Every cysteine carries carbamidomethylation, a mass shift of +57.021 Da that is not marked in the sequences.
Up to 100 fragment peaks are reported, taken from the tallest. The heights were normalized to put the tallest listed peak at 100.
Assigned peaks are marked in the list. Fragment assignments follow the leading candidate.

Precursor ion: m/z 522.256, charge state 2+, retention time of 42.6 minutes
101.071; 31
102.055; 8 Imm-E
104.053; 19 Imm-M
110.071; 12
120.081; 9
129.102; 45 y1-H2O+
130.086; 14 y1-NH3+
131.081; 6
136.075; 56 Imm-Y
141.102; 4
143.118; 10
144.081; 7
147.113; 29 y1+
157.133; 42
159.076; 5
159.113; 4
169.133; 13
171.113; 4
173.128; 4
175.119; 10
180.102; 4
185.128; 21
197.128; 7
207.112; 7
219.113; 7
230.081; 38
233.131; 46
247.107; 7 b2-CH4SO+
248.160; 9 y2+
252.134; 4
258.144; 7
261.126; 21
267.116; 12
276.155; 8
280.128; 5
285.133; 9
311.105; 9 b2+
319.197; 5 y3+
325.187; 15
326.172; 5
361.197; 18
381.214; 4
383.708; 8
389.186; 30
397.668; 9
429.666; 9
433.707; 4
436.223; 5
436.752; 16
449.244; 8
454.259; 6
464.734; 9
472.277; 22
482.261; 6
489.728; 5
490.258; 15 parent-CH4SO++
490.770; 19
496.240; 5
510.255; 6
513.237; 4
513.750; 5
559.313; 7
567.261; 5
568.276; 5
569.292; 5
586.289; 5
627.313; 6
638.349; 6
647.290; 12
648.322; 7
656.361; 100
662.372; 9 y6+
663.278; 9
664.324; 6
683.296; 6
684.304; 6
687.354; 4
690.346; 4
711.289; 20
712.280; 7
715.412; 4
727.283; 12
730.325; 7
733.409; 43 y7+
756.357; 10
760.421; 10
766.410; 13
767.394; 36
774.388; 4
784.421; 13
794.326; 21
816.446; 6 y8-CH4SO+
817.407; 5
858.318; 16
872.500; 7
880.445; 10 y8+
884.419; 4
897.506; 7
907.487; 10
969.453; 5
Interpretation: YM[Oxidation]ATELATK - 99%
Mods: oxidation on M2
Elemental formula: C45H74N10O16S
Cleavages seen: 6 of 8
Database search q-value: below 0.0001
Order not fixed by the main ion series: T4-L6
Probable co-eluting peptide: M[Oxidation]LQPSPVEK [z=2] - b2+ 261.126, y2+ 276.155, b3+ 389.186, y4+ 472.277, y6+ 656.361, y7+ 784.421, y8+ 897.506

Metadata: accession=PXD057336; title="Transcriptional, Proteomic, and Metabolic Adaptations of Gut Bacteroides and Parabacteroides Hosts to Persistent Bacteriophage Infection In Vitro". Proteins were proteolysed with trypsin. Spectra were recorded on Orbitrap Exploris 480 using HCD fragmentation.